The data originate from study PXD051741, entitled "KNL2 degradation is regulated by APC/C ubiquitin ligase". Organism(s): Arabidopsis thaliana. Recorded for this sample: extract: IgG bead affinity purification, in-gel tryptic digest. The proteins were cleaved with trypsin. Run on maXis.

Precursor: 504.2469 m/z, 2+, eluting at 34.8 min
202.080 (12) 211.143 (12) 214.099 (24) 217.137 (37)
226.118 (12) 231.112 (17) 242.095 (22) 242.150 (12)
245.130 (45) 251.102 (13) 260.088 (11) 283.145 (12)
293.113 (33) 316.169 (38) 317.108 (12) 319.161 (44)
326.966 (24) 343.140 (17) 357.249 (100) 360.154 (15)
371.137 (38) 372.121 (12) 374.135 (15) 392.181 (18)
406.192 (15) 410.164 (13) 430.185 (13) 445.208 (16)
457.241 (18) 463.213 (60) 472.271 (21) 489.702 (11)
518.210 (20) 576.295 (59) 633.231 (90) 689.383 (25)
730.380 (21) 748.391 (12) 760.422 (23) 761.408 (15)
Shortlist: {"QMEFDPIK": 0.90}
Modified residues: none
Calculated mass: 1006.4794 Da
Bond coverage: 3 of 7
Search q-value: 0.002
Measured neutral mass: 1006.479 Da
Order taken from the database: Q1-M2, E3-F4, P6-K8
Peak labels:
y3 357.249
b5-H2O 633.231
b3-H2O 371.137
b2-H2O 242.095
y6-H2O 730.380
y4 472.271
b4-H2O 518.210
int(FDP) 360.154
b3-NH3 372.121
y6 748.391
Likely also present: IMALLGSGDK, 2+, precursor 502.78. Ions: b2 245.130, b3 316.169, y3 319.161, y4 406.192, y5 463.213, y6 576.295, y7 689.383, y8 760.422